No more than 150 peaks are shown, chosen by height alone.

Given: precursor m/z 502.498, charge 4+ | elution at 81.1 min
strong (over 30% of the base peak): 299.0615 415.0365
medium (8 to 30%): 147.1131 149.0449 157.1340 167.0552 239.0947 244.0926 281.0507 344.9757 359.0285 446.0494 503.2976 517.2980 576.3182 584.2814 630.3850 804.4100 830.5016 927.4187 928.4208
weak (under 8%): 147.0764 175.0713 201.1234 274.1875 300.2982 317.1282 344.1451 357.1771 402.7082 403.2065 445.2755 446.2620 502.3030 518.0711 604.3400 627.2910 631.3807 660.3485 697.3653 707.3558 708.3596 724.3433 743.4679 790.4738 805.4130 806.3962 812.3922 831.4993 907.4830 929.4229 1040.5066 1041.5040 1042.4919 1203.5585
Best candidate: YRYTLDDLYPMMNALK (prob. 99%)
Monoisotopic mass: 2005.9642 Da
From protein: Lysine-specific demethylase 5B (Kdm5b, Q80Y84)
Position in protein: 734-749
Protein's organism: Mus musculus
Neutral mass: 2005.963 Da
Peaks accounted for: 147.1131 y1, 445.2755 y4, 576.3182 y5, 707.3558 y6, 804.4100 y7, 402.7082 y7 2+, 584.2814 b4, 697.3653 b5, 812.3922 b6, 927.4187 b7, 1040.5066 b8, 1203.5585 b9, 403.2065 y7 2+ isotope, 708.3596 y6 isotope, 805.4130 y7 isotope, 928.4208 b7 isotope, 929.4229 b7 2nd isotope, 1041.5040 b8 isotope

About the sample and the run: Species sampled: Mus musculus. Sample details: material: nuclear extract; extract: GFP-trap immunoprecipitate. The digesting enzyme was trypsin. Instrument: Q Exactive HF-X, HCD.